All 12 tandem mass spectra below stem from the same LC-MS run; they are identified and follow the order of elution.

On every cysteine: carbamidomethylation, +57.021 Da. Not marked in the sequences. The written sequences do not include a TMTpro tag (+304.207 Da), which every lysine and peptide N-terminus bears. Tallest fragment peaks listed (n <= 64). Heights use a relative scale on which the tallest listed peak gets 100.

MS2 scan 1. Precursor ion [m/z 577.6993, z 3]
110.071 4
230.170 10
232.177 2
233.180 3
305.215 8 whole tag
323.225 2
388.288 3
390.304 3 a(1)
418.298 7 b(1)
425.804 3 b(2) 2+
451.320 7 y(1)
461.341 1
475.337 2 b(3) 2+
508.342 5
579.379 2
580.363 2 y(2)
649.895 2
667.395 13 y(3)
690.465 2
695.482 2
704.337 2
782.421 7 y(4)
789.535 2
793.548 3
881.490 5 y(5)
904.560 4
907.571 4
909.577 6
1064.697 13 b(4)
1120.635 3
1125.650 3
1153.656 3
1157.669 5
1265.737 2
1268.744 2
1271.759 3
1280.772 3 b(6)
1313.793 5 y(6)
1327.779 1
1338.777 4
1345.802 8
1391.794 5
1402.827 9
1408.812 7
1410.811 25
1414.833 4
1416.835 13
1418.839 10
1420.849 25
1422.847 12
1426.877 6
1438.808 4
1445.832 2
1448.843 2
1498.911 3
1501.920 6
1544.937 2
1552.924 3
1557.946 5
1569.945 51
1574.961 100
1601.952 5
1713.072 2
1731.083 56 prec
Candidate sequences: {"IKVDSEK": "high, 90%"}
Elemental formula: C59[13C]21H138N12[15N]6O22
Mass error: +0.1 ppm
Explained intensity: 25%
Precursor neutral mass: 1730.076 Da

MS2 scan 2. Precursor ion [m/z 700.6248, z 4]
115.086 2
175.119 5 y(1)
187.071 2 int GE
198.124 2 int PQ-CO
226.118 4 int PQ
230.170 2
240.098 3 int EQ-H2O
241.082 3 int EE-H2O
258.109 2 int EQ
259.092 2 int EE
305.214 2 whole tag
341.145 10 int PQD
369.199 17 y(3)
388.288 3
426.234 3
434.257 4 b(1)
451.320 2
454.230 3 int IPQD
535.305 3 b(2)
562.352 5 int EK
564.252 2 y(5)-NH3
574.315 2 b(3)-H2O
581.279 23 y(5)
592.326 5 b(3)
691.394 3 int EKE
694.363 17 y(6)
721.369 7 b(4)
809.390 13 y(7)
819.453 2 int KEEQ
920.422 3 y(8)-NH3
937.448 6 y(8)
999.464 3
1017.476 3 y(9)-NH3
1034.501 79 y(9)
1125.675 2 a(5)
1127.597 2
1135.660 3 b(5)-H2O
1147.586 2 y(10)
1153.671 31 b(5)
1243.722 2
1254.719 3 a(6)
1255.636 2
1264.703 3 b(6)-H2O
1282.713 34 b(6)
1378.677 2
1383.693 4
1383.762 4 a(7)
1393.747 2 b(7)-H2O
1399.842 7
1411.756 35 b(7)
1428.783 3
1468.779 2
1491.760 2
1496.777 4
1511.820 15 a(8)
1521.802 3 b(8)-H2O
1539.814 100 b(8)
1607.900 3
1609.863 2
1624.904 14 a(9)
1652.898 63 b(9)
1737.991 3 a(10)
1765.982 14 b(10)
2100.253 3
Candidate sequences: {"ETGEKEEQLIPQDIPDGHR": "very high, 99%"}
Elemental formula: C108[13C]14H197N29[15N]4O41
Mass error: +0.2 ppm
Explained intensity: 91%
Precursor neutral mass: 2798.470 Da

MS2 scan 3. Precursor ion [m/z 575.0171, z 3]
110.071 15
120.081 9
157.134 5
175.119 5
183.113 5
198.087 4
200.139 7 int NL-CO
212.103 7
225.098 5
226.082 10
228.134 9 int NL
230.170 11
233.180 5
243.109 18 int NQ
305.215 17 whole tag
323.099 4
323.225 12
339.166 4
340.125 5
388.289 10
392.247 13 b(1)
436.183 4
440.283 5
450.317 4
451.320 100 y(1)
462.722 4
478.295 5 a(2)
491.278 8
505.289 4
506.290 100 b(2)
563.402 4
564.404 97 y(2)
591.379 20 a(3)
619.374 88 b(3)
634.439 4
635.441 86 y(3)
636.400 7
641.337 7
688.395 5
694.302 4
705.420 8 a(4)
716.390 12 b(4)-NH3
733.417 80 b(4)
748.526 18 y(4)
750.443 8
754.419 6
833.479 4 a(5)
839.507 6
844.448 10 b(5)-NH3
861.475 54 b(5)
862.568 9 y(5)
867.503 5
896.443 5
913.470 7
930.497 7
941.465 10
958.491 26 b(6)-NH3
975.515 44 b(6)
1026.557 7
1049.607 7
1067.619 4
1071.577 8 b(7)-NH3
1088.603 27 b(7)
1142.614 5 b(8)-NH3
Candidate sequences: {"SNLNQNLALK": "very high, 99%"}
Elemental formula: C63[13C]14H133N17[15N]4O22
Mass error: +0.6 ppm
Explained intensity: 78%
Precursor neutral mass: 1722.029 Da

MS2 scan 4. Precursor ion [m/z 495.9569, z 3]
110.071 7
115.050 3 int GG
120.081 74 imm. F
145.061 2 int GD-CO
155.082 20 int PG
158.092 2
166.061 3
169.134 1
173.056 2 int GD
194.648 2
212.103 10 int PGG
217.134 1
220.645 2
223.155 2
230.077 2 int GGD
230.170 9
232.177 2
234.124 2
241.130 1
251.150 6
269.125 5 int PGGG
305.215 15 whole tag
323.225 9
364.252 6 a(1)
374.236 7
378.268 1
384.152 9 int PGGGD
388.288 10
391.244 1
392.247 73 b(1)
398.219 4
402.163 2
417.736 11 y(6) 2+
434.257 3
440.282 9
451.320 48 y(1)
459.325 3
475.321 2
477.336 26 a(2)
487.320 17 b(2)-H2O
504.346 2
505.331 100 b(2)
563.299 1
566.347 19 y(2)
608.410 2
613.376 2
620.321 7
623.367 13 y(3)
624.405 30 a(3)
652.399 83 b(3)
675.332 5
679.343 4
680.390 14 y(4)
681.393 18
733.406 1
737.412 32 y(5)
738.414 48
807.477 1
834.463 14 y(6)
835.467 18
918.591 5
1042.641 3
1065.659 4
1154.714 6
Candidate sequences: {"SIFPGGGDK": "very high, 99%"}
Elemental formula: C55[13C]14H110N12[15N]4O19
Mass error: +0.3 ppm
Explained intensity: 74%
Precursor neutral mass: 1484.849 Da

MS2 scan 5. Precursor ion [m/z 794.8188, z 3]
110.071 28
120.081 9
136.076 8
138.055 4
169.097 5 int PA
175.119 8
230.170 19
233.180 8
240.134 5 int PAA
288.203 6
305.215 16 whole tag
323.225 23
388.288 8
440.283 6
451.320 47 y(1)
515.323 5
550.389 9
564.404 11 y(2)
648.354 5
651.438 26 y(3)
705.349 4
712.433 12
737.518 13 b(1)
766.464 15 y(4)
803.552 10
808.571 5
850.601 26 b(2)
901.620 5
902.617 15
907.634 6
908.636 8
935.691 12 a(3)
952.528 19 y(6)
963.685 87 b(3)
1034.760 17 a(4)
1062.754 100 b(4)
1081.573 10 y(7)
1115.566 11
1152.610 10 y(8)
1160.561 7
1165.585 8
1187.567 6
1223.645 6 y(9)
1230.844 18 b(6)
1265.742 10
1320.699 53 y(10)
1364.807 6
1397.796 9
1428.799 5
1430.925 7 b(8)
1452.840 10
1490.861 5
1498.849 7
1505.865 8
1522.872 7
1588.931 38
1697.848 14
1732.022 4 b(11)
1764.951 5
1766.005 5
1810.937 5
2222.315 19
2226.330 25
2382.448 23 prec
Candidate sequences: {"KLLVPAAEGEDSLK": "very high, 99%"}
Elemental formula: C89[13C]21H187N19[15N]6O31
Mass error: -0.2 ppm
Explained intensity: 56%
Precursor neutral mass: 2381.435 Da

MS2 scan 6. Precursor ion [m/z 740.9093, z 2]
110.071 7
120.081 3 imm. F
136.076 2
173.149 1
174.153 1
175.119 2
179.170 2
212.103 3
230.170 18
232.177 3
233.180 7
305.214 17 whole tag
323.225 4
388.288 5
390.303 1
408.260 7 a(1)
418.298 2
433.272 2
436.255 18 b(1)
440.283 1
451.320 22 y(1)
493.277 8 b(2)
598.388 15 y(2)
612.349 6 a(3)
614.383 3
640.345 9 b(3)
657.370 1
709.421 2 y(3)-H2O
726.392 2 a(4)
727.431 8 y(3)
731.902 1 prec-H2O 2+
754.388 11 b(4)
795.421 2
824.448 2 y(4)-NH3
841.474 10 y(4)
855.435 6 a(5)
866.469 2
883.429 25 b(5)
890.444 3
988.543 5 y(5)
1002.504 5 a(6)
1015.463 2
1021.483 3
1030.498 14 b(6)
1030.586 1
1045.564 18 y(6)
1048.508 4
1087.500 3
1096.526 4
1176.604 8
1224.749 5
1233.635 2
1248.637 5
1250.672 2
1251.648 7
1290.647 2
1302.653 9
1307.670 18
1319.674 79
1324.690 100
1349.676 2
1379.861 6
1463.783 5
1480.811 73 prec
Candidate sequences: {"MGFNEFK": "very high, 99%"}
Elemental formula: C56[13C]14H107N11[15N]4O17S
Mass error: -0.0 ppm
Explained intensity: 46%
Precursor neutral mass: 1479.804 Da

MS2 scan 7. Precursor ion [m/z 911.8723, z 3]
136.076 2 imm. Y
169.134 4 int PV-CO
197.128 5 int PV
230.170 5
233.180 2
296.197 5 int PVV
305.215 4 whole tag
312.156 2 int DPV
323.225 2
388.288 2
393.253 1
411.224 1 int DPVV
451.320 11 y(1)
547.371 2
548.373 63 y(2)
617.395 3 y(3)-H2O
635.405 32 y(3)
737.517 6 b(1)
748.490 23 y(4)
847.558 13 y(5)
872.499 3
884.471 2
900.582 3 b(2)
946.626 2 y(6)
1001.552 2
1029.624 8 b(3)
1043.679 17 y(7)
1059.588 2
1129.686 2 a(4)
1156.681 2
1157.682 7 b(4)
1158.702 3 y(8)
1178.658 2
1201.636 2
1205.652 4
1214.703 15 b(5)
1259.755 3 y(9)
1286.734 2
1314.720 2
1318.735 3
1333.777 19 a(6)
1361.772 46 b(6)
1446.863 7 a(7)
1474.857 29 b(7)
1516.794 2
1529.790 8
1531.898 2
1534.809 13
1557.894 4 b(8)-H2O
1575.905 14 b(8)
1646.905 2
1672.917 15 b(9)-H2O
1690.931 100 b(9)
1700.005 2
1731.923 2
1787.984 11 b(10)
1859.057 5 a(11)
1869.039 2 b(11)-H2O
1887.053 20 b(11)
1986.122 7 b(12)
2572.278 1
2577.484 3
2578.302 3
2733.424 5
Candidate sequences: {"KYEQGFITDPVVLSPK": "very high, 99%"}
Elemental formula: C109[13C]21H208N22[15N]6O34
Mass error: +0.6 ppm
Explained intensity: 86%
Precursor neutral mass: 2732.595 Da

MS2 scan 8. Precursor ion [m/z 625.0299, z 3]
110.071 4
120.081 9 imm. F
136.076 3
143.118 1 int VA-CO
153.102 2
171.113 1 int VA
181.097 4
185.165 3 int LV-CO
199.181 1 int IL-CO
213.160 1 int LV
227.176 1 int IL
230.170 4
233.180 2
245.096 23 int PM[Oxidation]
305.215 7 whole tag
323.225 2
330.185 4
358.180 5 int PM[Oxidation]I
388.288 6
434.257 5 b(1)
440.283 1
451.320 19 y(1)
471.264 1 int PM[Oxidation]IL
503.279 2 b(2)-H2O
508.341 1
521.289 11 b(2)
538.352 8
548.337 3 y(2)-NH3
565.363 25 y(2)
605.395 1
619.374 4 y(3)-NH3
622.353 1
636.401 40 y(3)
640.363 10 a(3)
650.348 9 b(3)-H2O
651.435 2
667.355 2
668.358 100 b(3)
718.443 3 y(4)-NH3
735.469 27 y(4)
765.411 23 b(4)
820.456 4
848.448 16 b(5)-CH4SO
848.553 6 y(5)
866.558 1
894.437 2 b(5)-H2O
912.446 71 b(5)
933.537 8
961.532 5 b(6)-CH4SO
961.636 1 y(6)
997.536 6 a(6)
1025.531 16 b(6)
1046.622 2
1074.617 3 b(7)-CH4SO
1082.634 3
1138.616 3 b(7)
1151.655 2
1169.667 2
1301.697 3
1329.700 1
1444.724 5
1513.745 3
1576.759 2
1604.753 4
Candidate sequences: {"ESFPM[Oxidation]ILVANK": "very high, 99%"}
Elemental formula: C73[13C]14H143N15[15N]4O23S
Mass error: +0.1 ppm
Explained intensity: 84%
Precursor neutral mass: 1872.068 Da

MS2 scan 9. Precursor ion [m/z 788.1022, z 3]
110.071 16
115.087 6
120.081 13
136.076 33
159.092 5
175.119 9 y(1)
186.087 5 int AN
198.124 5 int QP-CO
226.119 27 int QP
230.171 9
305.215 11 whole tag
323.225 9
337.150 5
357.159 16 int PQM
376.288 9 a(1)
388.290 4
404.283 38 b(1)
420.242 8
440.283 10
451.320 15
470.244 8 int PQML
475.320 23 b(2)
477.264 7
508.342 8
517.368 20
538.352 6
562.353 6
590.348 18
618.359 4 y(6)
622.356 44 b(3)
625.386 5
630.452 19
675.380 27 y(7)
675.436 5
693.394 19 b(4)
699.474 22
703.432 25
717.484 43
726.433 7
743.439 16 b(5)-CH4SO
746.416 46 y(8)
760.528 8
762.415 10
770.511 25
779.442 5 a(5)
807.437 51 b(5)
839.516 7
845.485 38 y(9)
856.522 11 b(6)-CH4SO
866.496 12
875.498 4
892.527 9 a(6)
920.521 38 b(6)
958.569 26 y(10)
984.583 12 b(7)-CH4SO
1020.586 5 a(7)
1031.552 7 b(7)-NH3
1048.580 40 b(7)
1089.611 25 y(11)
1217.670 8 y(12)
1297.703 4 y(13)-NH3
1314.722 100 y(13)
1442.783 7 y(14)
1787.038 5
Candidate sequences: {"VAM[Oxidation]ANIQPQMLVAGATSIAR": "very high, 99%"}
Elemental formula: C95[13C]7H177N27[15N]2O30S2
Mass error: +0.6 ppm
Explained intensity: 64%
Precursor neutral mass: 2361.285 Da

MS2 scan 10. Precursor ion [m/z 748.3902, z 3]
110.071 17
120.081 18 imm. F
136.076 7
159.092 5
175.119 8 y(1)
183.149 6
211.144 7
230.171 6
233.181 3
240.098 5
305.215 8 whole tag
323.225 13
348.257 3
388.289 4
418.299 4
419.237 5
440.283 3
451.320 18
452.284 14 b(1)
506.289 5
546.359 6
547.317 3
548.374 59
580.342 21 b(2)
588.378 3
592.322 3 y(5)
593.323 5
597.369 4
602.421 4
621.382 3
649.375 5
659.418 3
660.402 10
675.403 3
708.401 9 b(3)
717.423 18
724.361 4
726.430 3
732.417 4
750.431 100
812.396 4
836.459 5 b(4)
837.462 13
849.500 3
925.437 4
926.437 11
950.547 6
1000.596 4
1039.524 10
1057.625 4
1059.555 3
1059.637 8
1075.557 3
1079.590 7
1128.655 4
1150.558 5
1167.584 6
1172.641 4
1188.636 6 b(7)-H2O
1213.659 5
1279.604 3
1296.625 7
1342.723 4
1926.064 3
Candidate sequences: {"FQQQLEQLNSMGFVNR": "high, 90%"}
Elemental formula: C92[13C]7H156N26[15N]2O29S
Mass error: -0.1 ppm
Explained intensity: 16%
Precursor neutral mass: 2242.149 Da

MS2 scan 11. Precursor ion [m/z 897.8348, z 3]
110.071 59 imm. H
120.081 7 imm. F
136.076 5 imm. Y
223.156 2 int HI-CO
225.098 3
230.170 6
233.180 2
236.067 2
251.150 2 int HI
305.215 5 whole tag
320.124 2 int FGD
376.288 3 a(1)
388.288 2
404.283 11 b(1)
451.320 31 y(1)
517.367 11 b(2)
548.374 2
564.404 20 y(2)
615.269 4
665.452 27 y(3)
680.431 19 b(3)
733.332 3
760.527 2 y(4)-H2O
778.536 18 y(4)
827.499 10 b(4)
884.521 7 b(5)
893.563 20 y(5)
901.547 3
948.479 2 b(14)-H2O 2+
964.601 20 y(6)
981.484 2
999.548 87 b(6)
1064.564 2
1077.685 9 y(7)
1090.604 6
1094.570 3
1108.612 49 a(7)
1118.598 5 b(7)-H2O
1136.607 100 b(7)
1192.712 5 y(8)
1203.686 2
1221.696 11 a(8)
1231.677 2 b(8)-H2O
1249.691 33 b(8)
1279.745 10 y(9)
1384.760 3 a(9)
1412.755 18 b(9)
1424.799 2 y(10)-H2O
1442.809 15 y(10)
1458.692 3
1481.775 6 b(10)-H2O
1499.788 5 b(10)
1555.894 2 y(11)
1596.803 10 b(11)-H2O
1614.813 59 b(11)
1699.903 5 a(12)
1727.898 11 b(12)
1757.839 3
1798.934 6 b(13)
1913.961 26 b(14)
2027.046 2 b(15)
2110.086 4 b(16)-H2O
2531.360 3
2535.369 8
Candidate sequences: {"VLYFGDHIYSDLADLTLK": "very high, 99%"}
Elemental formula: C114[13C]14H197N23[15N]4O35
Mass error: +0.3 ppm
Explained intensity: 93%
Precursor neutral mass: 2690.483 Da

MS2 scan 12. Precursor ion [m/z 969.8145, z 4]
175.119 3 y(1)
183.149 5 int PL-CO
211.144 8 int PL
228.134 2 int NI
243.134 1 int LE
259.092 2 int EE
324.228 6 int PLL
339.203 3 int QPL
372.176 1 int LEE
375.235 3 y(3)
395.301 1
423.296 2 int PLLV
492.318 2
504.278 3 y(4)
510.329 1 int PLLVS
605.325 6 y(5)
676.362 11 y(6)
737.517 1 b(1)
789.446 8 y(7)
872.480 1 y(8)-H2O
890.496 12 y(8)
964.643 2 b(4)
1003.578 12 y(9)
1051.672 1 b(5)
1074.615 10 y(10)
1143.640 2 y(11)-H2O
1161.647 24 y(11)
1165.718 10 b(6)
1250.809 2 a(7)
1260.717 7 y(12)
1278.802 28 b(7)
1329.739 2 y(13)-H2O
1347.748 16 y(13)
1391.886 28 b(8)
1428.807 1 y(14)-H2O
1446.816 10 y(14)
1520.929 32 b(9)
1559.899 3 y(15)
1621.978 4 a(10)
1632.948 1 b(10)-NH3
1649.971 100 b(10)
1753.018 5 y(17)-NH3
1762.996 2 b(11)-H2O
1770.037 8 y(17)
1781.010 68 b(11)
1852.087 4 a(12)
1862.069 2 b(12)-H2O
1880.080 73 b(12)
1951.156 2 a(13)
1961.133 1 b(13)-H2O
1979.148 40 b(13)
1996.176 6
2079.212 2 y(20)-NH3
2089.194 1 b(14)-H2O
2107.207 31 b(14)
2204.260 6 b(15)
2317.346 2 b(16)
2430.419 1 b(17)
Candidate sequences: {"KGGISNILEEMVVQPLLVSVSALTLATETVR": "very high, 99%"}
Elemental formula: C160[13C]14H301N39[15N]4O52S
Mass error: -0.4 ppm
Explained intensity: 99%
Precursor neutral mass: 3875.229 Da

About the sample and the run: The biological material was derived from Rattus norvegicus. Experimental condition: material: hippocampus; time: young adult (8 weeks old at start); tmt mix: ethanol gavage and water gavage rats; fraction: 11. The digestion used trypsin. Mass spectrometer used: Q Exactive HF.